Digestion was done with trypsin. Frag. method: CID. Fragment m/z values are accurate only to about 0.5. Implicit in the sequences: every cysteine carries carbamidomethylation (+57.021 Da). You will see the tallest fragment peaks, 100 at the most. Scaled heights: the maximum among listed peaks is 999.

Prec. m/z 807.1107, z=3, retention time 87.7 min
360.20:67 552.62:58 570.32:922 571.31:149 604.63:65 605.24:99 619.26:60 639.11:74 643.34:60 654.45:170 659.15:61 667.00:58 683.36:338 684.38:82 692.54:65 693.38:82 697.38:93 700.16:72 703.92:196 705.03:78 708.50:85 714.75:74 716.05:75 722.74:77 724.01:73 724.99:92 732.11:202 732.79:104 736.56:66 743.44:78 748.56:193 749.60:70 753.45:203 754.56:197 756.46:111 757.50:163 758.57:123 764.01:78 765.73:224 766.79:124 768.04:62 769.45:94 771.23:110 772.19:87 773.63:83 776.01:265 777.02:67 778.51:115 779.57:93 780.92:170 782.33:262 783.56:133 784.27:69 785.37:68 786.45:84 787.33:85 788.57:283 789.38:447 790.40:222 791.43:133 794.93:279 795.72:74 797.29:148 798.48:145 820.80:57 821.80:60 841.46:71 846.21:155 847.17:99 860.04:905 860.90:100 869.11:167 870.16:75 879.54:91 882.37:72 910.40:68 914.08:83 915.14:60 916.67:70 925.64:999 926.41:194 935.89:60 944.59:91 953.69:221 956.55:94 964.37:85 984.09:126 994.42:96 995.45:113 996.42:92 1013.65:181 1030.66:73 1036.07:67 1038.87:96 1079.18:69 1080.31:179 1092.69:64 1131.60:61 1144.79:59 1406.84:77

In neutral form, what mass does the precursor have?
2418.310 Da. Working: subtract the proton mass 1.00728 from the m/z, then multiply by 3.

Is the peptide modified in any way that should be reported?
Modifications to report: none.

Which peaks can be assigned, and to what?
360.20 [y3]; 570.32 [y5]; 683.36 [y6]; 782.33 [y7]; 956.55 [y9]; 1013.65 [y10]; 1038.87 [y23²⁺]; 654.45 [b16²⁺]; 776.01 [b19²⁺]; 869.11 [b21²⁺]; 925.64 [b22²⁺]; 1080.31 [b25²⁺]; 860.04 [b21-H2O²⁺]; 703.92 [b17²⁺ or y15-H2O²⁺]; 995.45 [b12 or y10-H2O]; 571.31 [y5 M+1]; 684.38 [y6 M+1]

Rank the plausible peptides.
SAPSPAAAAAAEAAAVVGSSVIPIVNK - 0.99